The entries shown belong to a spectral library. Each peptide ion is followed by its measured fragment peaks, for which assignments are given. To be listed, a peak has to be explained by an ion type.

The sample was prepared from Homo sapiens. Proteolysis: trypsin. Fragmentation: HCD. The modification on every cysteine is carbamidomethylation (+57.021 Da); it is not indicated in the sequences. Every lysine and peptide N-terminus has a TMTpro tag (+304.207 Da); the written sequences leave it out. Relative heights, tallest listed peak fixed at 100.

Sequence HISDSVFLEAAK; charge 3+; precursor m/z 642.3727
110.07 (rel. int. 67) [immonium H]
120.08 (rel. int. 46) [immonium F]
215.14 (rel. int. 4) [internal-LE-CO]
233.16 (rel. int. 14) [internal-FL-CO]
243.13 (rel. int. 8) [internal-LE]
261.16 (rel. int. 7) [internal-FL]
278.18 (rel. int. 7) [b2 2+]
305.22 (rel. int. 17) [intact tag]
321.70 (rel. int. 12) [b3 2+]
370.21 (rel. int. 8) [b4-H2O 2+]
379.21 (rel. int. 42) [b4 2+]
413.72 (rel. int. 100) [b5-H2O 2+]
414.28 (rel. int. 4) [a1]
422.73 (rel. int. 77) [b5 2+]
442.27 (rel. int. 37) [b1]
451.32 (rel. int. 58) [y1]
463.26 (rel. int. 49) [b6-H2O 2+]
472.26 (rel. int. 20) [b6 2+]
505.33 (rel. int. 4) [y2-NH3]
522.36 (rel. int. 50) [y2]
545.80 (rel. int. 15) [b7 2+]
555.36 (rel. int. 18) [b2]
593.39 (rel. int. 42) [y3]
704.43 (rel. int. 7) [y4-H2O]
722.44 (rel. int. 28) [y4]
757.41 (rel. int. 14) [b4]
826.44 (rel. int. 15) [b5-H2O]
835.52 (rel. int. 12) [y5]
844.45 (rel. int. 18) [b5]
915.52 (rel. int. 6) [a6]
925.50 (rel. int. 8) [b6-H2O]
943.52 (rel. int. 22) [b6]
1090.58 (rel. int. 8) [b7]
Certainty: 99%

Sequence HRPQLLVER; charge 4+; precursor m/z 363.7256
110.07 (rel. int. 69) [immonium H]
112.09 (rel. int. 9) [immonium R-NH3]
158.09 (rel. int. 9) [y1-NH3]
175.12 (rel. int. 66) [y1]
201.12 (rel. int. 7) [internal-VE-CO]
221.64 (rel. int. 7) [b1 2+]
226.12 (rel. int. 9) [internal-PQ]
229.12 (rel. int. 8) [internal-VE]
275.17 (rel. int. 16) [b4 3+]
286.15 (rel. int. 6) [y2-H2O]
287.13 (rel. int. 13) [y2-NH3]
291.18 (rel. int. 4) [b2-NH3 2+]
299.69 (rel. int. 14) [b2 2+]
304.16 (rel. int. 37) [y2]
305.22 (rel. int. 22) [intact tag]
348.22 (rel. int. 8) [b3 2+]
403.23 (rel. int. 84) [y3]
412.25 (rel. int. 100) [b4 2+]
442.27 (rel. int. 6) [b1]
460.28 (rel. int. 7) [b5-NH3 2+]
468.79 (rel. int. 23) [b5 2+]
505.81 (rel. int. 5) [y8 2+]
516.31 (rel. int. 24) [y4]
525.33 (rel. int. 7) [b6 2+]
581.35 (rel. int. 5) [b2-NH3]
Certainty: 99%

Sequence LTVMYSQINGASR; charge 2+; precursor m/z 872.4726
112.09 (rel. int. 17) [immonium R-NH3]
136.08 (rel. int. 38) [immonium Y]
158.09 (rel. int. 16) [y1-NH3]
175.12 (rel. int. 66) [y1]
245.12 (rel. int. 18) [y2-NH3]
305.21 (rel. int. 83) [intact tag]
390.21 (rel. int. 22) [y4]
390.30 (rel. int. 62) [a1]
418.30 (rel. int. 98) [b1]
487.23 (rel. int. 37) [y5-NH3]
504.25 (rel. int. 26) [y5]
519.35 (rel. int. 57) [b2]
618.42 (rel. int. 68) [b3]
745.39 (rel. int. 19) [y7]
749.45 (rel. int. 74) [b4]
832.42 (rel. int. 36) [y8]
912.52 (rel. int. 25) [b5]
995.48 (rel. int. 42) [y9]
1126.53 (rel. int. 68) [y10]
1225.59 (rel. int. 41) [y11]
1326.64 (rel. int. 100) [y12]
Certainty: 99%

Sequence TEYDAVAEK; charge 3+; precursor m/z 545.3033
136.08 (rel. int. 32) [immonium Y]
143.12 (rel. int. 9) [internal-AV-CO]
171.11 (rel. int. 4) [internal-AV]
173.09 (rel. int. 9) [internal-AE-CO]
201.09 (rel. int. 5) [internal-AE]
279.10 (rel. int. 14) [internal-YD]
281.68 (rel. int. 6) [y2-H2O 2+]
305.22 (rel. int. 19) [intact tag]
406.26 (rel. int. 14) [b1]
451.32 (rel. int. 66) [y1]
535.31 (rel. int. 39) [b2]
562.35 (rel. int. 21) [y2-H2O]
580.36 (rel. int. 35) [y2]
651.40 (rel. int. 41) [y3]
698.37 (rel. int. 13) [b3]
813.40 (rel. int. 100) [b4]
856.44 (rel. int. 6) [a5]
884.43 (rel. int. 59) [b5]
Certainty: 99%

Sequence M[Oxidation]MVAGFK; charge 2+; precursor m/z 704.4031
120.08 (rel. int. 11) [immonium F]
305.21 (rel. int. 37) [intact tag]
451.32 (rel. int. 51) [y1]
452.25 (rel. int. 15) [b1]
519.29 (rel. int. 31) [b2-CH4SO]
583.29 (rel. int. 16) [b2]
598.39 (rel. int. 15) [y2]
618.36 (rel. int. 41) [b3-CH4SO]
654.36 (rel. int. 7) [a3]
655.41 (rel. int. 49) [y3]
672.40 (rel. int. 100) [prec-CH4SO 2+]
682.36 (rel. int. 15) [b3]
689.40 (rel. int. 29) [b4-CH4SO]
726.45 (rel. int. 49) [y4]
746.42 (rel. int. 21) [b5-CH4SO]
753.40 (rel. int. 10) [b4]
810.42 (rel. int. 6) [b5]
825.52 (rel. int. 20) [y5]
893.49 (rel. int. 15) [b6-CH4SO]
956.55 (rel. int. 11) [y6]
Certainty: 90%
Close rivals: MM[Oxidation]VAGFK, probability 5%

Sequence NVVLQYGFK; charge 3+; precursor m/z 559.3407
120.08 (rel. int. 24) [immonium F]
136.08 (rel. int. 56) [immonium Y]
193.10 (rel. int. 2) [internal-YG-CO]
221.09 (rel. int. 2) [internal-YG]
242.15 (rel. int. 11) [internal-LQ]
264.13 (rel. int. 4) [internal-QY-CO]
292.13 (rel. int. 2) [internal-QY]
299.70 (rel. int. 2) [y2 2+]
305.22 (rel. int. 5) [intact tag]
349.15 (rel. int. 2) [internal-QYG]
391.26 (rel. int. 2) [a1]
419.26 (rel. int. 38) [b1]
451.32 (rel. int. 43) [y1]
490.33 (rel. int. 16) [a2]
518.33 (rel. int. 100) [b2]
589.40 (rel. int. 9) [a3]
598.39 (rel. int. 22) [y2]
617.39 (rel. int. 99) [b3]
637.40 (rel. int. 1) [y3-H2O]
655.41 (rel. int. 50) [y3]
702.48 (rel. int. 3) [a4]
730.48 (rel. int. 33) [b4]
818.47 (rel. int. 20) [y4]
830.54 (rel. int. 3) [a5]
858.54 (rel. int. 14) [b5]
929.50 (rel. int. 5) [y5-NH3]
946.53 (rel. int. 1) [y5]
1059.61 (rel. int. 1) [y6]
Certainty: 99%